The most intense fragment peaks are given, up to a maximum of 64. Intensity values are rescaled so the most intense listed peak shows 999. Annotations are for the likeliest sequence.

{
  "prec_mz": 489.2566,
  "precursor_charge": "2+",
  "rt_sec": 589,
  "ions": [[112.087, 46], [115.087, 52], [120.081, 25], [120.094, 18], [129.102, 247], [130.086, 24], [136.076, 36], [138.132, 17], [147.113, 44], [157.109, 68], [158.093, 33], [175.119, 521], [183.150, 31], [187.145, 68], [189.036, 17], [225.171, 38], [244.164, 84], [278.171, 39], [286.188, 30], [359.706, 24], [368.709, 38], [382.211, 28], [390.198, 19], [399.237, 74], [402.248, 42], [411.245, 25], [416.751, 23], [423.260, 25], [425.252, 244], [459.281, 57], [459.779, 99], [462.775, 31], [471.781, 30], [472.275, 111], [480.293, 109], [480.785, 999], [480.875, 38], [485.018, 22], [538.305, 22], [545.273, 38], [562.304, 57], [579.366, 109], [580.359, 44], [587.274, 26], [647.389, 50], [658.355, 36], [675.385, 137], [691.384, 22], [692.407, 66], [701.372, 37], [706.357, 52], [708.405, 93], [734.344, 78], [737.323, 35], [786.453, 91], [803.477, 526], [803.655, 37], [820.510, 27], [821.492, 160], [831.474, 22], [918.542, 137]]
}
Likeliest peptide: not identified
Neutral mass: 976.499 Da
Some peaks fit a peptide that may have been co-isolated: RIEYLKR/2 at m/z 489.30, with y1+ 175.12, b3+ 399.24, b5+ 675.39, y5+ 708.41, b6+ 803.48, y6+ 821.49

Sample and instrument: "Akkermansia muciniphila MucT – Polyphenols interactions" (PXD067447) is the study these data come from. The sample was taken from Akkermansia muciniphila ATCC BAA-835. Sample details: strain: MucT (ATCC BAA-835); material: cells; medium: basal medium; treatment: vehicle control; time: 12 h. Enzymatic digestion was performed using trypsin. Acquisition details: instrument Orbitrap Exploris 480, fragmentation HCD.